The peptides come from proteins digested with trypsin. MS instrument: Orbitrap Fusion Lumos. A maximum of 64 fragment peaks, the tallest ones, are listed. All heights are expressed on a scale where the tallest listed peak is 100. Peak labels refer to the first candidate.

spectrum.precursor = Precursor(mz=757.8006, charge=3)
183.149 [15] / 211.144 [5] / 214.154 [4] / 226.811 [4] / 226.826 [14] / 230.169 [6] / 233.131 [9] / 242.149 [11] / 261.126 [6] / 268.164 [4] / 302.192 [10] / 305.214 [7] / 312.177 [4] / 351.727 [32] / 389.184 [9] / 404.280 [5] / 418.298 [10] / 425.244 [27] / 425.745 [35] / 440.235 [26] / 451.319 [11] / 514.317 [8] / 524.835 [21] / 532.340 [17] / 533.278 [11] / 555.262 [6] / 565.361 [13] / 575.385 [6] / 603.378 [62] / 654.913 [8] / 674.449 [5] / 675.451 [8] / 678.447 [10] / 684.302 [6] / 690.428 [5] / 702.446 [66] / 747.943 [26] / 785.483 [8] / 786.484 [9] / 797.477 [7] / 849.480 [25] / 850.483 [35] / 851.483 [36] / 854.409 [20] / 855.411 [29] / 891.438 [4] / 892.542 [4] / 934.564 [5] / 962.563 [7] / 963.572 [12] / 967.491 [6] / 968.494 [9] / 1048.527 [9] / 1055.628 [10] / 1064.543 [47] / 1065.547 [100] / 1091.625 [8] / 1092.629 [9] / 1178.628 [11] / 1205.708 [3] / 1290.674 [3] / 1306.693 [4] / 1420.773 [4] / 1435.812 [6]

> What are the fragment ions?
m/z 451.319: y1
m/z 565.361: y2
m/z 678.447: y3
m/z 892.542: y5
m/z 963.572: y6
m/z 1435.812: y10
m/z 934.564: y11++
m/z 404.280: b1
m/z 524.835: b4++
m/z 654.913: b6++
m/z 690.428: b7++
m/z 747.943: b8++
m/z 797.477: b9++
m/z 1092.629: y7-H2O
m/z 1205.708: y8-H2O
m/z 305.214: intact tag

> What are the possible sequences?
[+304.2071]-VK[+304.2071]PDLFADVINK[+304.2071] (high, 99%)

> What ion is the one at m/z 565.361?
What appears at m/z 565.361 is y2, namely the last 2 residues (NK), charge 1+.

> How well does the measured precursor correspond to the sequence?
Theoretical m/z 757.8013; mass error -0.9 ppm.